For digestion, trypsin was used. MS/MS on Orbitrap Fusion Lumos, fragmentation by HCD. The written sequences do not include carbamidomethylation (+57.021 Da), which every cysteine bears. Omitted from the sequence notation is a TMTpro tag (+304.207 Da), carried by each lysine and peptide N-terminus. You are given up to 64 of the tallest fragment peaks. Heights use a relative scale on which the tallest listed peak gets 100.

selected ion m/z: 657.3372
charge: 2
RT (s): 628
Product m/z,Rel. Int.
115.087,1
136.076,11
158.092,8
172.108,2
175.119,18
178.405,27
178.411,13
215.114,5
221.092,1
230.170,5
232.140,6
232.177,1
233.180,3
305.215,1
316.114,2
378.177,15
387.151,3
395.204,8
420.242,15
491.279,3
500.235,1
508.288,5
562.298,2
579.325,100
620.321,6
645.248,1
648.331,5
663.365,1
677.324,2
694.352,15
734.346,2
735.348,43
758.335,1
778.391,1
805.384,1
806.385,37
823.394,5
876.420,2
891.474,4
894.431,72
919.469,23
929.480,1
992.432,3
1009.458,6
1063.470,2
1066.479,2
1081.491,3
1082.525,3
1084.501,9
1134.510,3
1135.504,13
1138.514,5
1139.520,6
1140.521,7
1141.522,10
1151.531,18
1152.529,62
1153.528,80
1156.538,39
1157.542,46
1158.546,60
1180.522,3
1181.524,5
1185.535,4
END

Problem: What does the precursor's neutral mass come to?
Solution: 1312.660 Da, i.e. (m/z − 1.00728) × 2.

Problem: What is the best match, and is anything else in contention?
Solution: DAEDAIYGR
Estimated confidence: 0.99

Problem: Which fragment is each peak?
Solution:
175.119 y1
232.140 y2
395.204 y3
508.288 y4
579.325 y5
694.352 y6
823.394 y7
894.431 y8
420.242 b1
491.279 b2
620.321 b3
735.348 b4
806.385 b5
919.469 b6
1082.525 b7
158.092 y1-NH3
215.114 y2-NH3
378.177 y3-NH3
562.298 y5-NH3
677.324 y6-NH3
805.384 y7-H2O
876.420 y8-H2O
778.391 a5
891.474 a6
648.331 precursor-H2O++
221.092 int YG
316.114 int AED
387.151 int AEDA
136.076 imm(Y)
305.215 tag ion